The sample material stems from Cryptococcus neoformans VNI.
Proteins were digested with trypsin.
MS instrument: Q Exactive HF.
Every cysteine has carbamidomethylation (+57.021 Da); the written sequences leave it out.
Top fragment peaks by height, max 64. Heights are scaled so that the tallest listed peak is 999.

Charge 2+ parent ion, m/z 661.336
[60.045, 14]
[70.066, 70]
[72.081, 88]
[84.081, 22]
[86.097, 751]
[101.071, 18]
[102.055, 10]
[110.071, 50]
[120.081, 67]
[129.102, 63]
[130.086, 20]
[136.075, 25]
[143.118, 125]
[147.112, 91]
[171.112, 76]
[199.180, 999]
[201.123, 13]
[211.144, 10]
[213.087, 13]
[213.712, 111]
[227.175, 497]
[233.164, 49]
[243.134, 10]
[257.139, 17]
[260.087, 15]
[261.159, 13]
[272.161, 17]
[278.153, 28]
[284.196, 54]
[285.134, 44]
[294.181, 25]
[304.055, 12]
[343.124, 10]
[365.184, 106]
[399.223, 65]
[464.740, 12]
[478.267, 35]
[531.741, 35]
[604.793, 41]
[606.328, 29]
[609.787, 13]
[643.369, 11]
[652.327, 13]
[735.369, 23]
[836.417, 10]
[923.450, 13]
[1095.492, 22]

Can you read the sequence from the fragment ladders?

The precursor has m/z 661.336 and charge 2+, which gives a neutral mass of 1320.657 Da.

y series, read from the C-terminus, beginning at water plus a proton (19.018):
y1 147.112: +128.094 = K
y2 278.153: +131.041 = M
y3 365.184: +87.031 = S
y4 478.267: +113.083 = L/I
y5 606.328: +128.061 = Q
y6 735.369: +129.041 = E
y7 836.417: +101.048 = T
y8 923.450: +87.033 = S
y10 1095.492: +172.042 = a gap that may be D + G (this step gives no order)
End of the y ladder to MH+: 226.17 = a mass that would fit L/I + L/I

b series (read from the N-terminus; start 1.007, a proton):
b2 227.175: +226.168 = a mass that would fit L/I + L/I
b3 284.196: +57.021 = G
b4 399.223: +115.027 = D

Reading, N- to C-terminus: [226.168]GDSTEQLSMK (unresolved stretches are given as masses). Any L could be I.

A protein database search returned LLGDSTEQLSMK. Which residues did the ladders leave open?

226.168 Da is LL, whose residues add up to 226.168.
Peptide mass: 1320.660 Da (calculated).

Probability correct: 99%
Peak labels:
ion	m/z
imm. S	60.045
imm. K-NH3	84.081
imm. L/I	86.097
imm. Q	101.071
imm. E	102.055
y1-H2O	129.102
y1-NH3	130.086
int LG-CO	143.118
y1	147.112
int LG	171.112
a2	199.180
int LS	201.123
b2	227.175
int GDS	260.087
y2	278.153
b3	284.196
y3	365.184
b4	399.223
y4	478.267
y11++	604.793
y5	606.328
precursor-H2O++	652.327
y6	735.369
y7	836.417
y8	923.450
y10	1095.492